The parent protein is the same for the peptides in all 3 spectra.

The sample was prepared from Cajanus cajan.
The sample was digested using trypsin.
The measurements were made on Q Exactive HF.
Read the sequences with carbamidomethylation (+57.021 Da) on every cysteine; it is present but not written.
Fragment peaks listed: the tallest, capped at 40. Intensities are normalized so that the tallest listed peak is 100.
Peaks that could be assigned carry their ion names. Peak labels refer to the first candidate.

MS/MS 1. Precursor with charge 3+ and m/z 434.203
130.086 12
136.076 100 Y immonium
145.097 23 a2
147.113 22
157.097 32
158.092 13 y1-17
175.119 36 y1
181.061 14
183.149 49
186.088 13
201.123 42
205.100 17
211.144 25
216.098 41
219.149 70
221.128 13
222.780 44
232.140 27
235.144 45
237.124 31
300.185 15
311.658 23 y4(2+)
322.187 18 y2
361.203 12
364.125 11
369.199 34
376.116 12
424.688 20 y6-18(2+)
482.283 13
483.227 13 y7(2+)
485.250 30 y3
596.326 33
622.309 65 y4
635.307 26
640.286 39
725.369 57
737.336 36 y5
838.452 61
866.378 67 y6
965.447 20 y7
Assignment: ATYVEDHYFR [0.99]
Apparently also in the isolation window: FVSQLENLHGR [z=3] - y2 232.14, y3 369.20, y4 482.28, y5 596.33, y6 725.37, y7 838.45

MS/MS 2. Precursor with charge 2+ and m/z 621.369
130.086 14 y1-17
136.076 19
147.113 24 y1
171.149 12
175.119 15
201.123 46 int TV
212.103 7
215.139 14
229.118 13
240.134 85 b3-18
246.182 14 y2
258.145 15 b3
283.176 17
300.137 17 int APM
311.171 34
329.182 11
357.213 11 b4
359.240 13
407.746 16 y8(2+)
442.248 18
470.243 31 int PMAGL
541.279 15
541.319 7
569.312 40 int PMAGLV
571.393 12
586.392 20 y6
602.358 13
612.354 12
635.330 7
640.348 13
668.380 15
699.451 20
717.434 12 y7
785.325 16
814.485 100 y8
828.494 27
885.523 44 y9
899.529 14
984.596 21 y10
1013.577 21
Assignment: GTVVAPMAGLVVK [0.99]
Apparently also in the isolation window: DINAEQLVALR [z=2] - y1 175.12, b2 229.12, y3 359.24, y5 571.39, y6 699.45, y7 828.49, y8 899.53, y9 1013.58

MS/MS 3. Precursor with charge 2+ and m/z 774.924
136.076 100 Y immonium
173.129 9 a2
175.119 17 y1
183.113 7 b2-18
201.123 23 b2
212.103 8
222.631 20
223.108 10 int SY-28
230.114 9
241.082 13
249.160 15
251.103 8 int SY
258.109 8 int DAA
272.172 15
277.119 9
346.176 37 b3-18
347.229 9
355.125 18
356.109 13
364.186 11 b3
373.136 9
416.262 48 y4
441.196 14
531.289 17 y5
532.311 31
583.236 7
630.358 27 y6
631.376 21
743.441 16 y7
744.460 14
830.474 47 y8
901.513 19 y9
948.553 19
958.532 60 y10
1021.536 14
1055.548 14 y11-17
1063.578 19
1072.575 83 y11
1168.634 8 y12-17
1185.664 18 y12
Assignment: LSYLNGASIVDAAVR [0.99]

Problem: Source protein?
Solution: Methylcrotonoyl-CoA carboxylase subunit alpha (KK1_043989, A0A151QXF8).

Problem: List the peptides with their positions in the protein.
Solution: LSYLNGASIVDAAVR (90-104), ATYVEDHYFR (591-600), GTVVAPMAGLVVK (662-674).

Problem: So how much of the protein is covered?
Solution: 5% of the protein: 38 of 732 residues.